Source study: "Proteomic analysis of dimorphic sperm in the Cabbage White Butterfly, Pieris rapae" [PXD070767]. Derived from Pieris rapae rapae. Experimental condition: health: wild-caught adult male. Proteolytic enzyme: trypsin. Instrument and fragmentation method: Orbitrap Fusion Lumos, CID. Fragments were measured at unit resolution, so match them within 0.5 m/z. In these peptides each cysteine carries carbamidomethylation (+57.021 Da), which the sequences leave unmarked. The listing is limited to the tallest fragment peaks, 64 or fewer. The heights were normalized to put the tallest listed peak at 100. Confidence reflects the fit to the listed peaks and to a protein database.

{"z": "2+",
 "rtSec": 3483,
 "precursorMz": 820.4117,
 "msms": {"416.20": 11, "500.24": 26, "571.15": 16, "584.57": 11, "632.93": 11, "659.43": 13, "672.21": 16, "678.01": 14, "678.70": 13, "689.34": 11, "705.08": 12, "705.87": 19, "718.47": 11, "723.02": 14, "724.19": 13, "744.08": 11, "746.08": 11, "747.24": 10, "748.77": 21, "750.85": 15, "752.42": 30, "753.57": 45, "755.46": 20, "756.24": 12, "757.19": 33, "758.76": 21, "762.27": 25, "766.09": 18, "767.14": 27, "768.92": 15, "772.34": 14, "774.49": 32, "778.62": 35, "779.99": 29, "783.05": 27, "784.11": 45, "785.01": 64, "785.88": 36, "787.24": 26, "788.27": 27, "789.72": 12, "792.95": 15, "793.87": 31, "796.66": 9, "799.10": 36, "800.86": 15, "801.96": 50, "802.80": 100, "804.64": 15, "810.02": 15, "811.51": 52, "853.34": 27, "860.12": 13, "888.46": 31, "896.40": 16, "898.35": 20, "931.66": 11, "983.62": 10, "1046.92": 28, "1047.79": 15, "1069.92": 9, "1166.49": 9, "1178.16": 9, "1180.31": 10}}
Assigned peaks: 416.20 [y4], 752.42 [y8], 853.34 [y9], 500.24 [b5], 571.15 [b6], 787.24 [b8], 888.46 [b9], 811.51 [prec-H2O(2+)]
Suggested sequence: (+42.01)-ADTAVASETPAPATPAK
Reliability: 0.90
Molecular formula: C70H114N18O27
Theoretical neutral mass: 1638.8101 Da
Explained intensity: 16%
Bonds covered: 5 of 16
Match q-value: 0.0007
Observed mass: 1638.809 Da
Residues whose order the peaks leave open: A1-V5, S7-E8, P10-A13, T14-K17